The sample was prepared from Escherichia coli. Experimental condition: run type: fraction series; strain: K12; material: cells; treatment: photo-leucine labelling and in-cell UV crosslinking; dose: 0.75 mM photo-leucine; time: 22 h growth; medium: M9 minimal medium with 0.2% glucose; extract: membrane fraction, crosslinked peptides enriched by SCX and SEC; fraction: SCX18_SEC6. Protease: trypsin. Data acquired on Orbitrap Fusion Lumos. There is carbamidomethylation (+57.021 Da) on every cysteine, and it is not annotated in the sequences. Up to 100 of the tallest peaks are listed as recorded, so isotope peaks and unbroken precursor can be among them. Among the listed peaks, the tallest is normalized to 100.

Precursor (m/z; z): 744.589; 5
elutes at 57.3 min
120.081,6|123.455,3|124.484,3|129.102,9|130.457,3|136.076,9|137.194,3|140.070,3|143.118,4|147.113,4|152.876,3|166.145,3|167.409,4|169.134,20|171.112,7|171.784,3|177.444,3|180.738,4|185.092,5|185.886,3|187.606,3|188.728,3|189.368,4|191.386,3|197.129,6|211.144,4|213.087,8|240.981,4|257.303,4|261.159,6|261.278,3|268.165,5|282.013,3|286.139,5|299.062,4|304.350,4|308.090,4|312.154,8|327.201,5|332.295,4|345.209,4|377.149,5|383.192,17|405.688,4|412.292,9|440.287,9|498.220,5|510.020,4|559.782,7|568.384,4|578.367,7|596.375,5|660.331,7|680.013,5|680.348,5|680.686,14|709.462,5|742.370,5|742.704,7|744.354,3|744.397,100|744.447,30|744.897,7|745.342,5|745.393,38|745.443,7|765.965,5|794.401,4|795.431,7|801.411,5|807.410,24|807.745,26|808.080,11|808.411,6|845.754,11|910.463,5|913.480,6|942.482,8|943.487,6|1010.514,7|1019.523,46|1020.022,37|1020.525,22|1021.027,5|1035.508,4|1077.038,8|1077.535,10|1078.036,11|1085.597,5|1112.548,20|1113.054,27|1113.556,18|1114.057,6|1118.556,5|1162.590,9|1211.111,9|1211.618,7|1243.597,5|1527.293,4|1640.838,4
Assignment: LGLGVGVIASM(ox)AVDPVADPDLVRVDAHDIFSHSTTK
Confidence in the match: 90%
Formula: C163H264N44O53S
Share of listed intensity explained: 45%
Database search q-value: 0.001
Measured neutral mass: 3717.909 Da
Fragment matches: 120.081 is F immonium; 129.102 is y1-H2O; 143.118 is a2; 147.113 is y1; 171.112 is b2; 268.165 is PVA internal; 286.139 is AVD internal; 312.154 is VDP internal; 327.201 is GLGV internal; 377.149 is ASM(ox)A internal; 383.192 is AVDP internal; 412.292 is a5; 440.287 is b5; 568.384 is a7; 578.367 is b7-H2O; 596.375 is b7; 660.331 is y6; 680.013 is y18+++; 680.348 is y18+++ isotope; 709.462 is b8; 807.410 is y7; 808.411 is y7 isotope; 845.754 is y23+++; 913.480 is y16++; 1010.514 is y18-H2O++; 1019.523 is y18++; 1020.022 is y18++ isotope; 1020.525 is y18++ 2nd isotope; 1021.027 is y18++ 3rd isotope; 1035.508 is y9; 1077.038 is y19++; 1077.535 is y19++ isotope; 1078.036 is y19++ 2nd isotope; 1085.597 is b12; 1112.548 is y20++; 1113.054 is y20++ isotope; 1113.556 is y20++ 2nd isotope; 1114.057 is y20++ 3rd isotope; 1243.597 is y11